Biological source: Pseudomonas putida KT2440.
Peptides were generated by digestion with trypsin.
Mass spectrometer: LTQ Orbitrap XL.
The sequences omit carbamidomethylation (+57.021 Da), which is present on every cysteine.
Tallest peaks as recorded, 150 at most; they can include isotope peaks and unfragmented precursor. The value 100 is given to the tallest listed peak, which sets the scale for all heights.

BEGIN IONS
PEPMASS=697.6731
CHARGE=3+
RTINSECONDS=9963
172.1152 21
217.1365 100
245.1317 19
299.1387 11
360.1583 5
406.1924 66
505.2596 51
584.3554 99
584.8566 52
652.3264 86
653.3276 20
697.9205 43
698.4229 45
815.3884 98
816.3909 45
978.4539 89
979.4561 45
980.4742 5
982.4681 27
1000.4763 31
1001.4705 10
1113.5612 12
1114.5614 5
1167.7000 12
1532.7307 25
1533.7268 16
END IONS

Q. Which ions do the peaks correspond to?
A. a(2) (217.14), y(7) (815.39), y(8) (978.45), y(6) (652.33), y(4) (406.19), y(5) (505.26), y(7) isotope (816.39), y(8) isotope (979.46), b(10) (1000.48), b(10)-H2O (982.47), y(14) (1532.73), y(6) isotope (653.33), b(2) (245.13), y(14) isotope (1533.73), b(11) (1113.56), b(3) (360.16), b(11) isotope (1114.56), y(18)^2+ (980.47)

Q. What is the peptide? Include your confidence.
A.
1. MLDAKPADGTLYYFVGSDK (0.99)

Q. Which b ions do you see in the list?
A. b2, b3, b10 and b11.

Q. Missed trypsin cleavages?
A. Missed sites: 0.

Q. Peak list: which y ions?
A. y4, y5, y6, y7, y8, y14 and y18.

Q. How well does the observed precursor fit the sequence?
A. The theoretical value, m/z 697.6750, yields a relative error of -2.7 ppm.